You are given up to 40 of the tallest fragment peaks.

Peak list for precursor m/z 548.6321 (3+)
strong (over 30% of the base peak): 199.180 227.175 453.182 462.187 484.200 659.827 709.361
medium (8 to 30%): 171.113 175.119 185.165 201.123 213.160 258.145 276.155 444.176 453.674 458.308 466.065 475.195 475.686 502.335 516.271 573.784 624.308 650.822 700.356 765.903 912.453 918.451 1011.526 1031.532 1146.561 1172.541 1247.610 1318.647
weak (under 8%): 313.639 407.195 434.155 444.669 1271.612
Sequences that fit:
1. ILVATDIH(cam)LGFMEK 70%
Precursor neutral mass: 1642.874 Da
Peaks accounted for: internal VA = 171.113; internal LV-CO = 185.165; a2 = 199.180; internal LV = 213.160; b2 = 227.175; y2-H2O = 258.145; y2 = 276.155; y3 = 407.195; y8++ = 516.271; y9++ = 573.784; y10++ = 624.308; y11-H2O++ = 650.822; y11++ = 659.827; y12-H2O++ = 700.356; y12++ = 709.361; y13++ = 765.903; y7 = 918.451; y8 = 1031.532; y9 = 1146.561; y10 = 1247.610; y11 = 1318.647

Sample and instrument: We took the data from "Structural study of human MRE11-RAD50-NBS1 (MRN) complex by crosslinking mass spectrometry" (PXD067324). Organism of origin: Homo sapiens. Crosslinking mass spectrometry of purified recombinant human MRE11-RAD50-NBS1 (MRN) complex bound to DNA in the presence of ATM, to support cryo-EM structural models of DNA end sensing. One crosslinked gel sample was injected twice with two stepped collision energy settings. Sample details: material: purified recombinant MRN complex with ATM and DNA; strain: Expi293F (expression host); treatment: BS3 crosslinking with 80 bp dsDNA, ATP and ATM; extract: in-gel trypsin digest. The peptides result from digestion with trypsin. These spectra were measured on Orbitrap Exploris 480. The peak lists were processed by MaxQuant, which moves fragments of known charge to their 1+ m/z.